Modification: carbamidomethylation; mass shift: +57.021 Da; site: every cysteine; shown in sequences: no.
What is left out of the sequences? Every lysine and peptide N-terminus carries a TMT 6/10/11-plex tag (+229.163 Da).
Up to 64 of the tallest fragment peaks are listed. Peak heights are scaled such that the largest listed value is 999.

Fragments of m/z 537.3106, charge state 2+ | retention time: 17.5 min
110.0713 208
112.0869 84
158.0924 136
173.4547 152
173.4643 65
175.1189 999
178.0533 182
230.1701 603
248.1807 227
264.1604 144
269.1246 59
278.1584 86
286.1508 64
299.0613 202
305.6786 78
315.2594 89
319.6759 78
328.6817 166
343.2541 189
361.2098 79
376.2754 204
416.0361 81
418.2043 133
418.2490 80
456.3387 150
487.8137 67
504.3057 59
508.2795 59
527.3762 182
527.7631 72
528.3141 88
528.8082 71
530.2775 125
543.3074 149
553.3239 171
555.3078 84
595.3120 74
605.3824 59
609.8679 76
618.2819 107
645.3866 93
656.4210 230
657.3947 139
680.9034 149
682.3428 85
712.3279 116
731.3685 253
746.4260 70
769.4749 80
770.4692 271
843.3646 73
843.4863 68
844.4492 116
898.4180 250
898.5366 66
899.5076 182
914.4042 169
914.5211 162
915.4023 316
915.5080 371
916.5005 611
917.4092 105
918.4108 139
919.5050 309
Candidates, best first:
  LLAENER: tentative, 50%
  IIAENER: tentative, 50%
Annotation for the leading candidate: 175.1189 is y1; 418.2043 is y3; 618.2819 is y5; 731.3685 is y6; 343.2541 is b1; 456.3387 is b2; 527.3762 is b3; 656.4210 is b4; 899.5076 is b6; 158.0924 is y1-NH3; 286.1508 is y2-H2O; 315.2594 is a1; 112.0869 is Imm-R-NH3; 230.1701 is whole tag

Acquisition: Species sampled: Homo sapiens. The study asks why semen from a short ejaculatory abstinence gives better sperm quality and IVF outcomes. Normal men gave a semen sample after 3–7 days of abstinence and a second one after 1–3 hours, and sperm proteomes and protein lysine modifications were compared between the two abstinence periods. Experimental condition: material: sperm from semen; clinical group: normal. The digestion used trypsin. Fragmentation was carried out by HCD, with Orbitrap Fusion as the instrument.